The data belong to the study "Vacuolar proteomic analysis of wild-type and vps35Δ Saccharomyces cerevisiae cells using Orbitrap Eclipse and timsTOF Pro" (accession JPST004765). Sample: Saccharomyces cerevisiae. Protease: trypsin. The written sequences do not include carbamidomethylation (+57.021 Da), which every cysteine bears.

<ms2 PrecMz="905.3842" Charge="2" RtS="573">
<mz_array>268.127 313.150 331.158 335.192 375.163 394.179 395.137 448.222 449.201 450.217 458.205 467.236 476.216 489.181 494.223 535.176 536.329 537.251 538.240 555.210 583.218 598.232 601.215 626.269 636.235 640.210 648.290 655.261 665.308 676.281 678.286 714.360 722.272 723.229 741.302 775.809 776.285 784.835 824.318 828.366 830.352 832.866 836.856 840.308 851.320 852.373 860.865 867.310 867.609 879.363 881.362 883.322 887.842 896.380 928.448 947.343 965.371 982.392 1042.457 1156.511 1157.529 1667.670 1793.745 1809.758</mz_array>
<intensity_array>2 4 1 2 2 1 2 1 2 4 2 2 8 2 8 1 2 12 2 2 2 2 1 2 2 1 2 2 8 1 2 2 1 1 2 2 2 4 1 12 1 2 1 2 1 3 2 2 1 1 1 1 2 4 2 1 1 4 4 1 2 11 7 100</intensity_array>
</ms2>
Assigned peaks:
335.192 → y3 +STK
450.217 → y4 +D
537.251 → y5 +S
665.308 → y6 +Q
828.366 → y7 +Y
1042.457 → y9 +DV
1156.511 → y10 +N
1667.670 → y14
331.158 → b4
494.223 → b5 +Y
883.322 → b8 +CND
982.392 → b9 +V
648.290 → y6-NH3
860.865 → y15-H2O++
313.150 → b4-H2O
476.216 → b5-H2O
636.235 → b6-H2O
965.371 → b9-NH3
896.380 → precursor-H2O++
1809.758 → precursor
Interpretation: AATSYCNDVYQSDSTK, probability 99%
Modifications: only the fixed ones
Molecular formula: C74H112N20O31S
Theoretical neutral mass: 1808.7523 Da
Intensity explained: 70%
Cleavages seen: 11 of 15
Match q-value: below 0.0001
Observed mass: 1808.754 Da
Residues the ladder does not order: T3-S4, S14-K16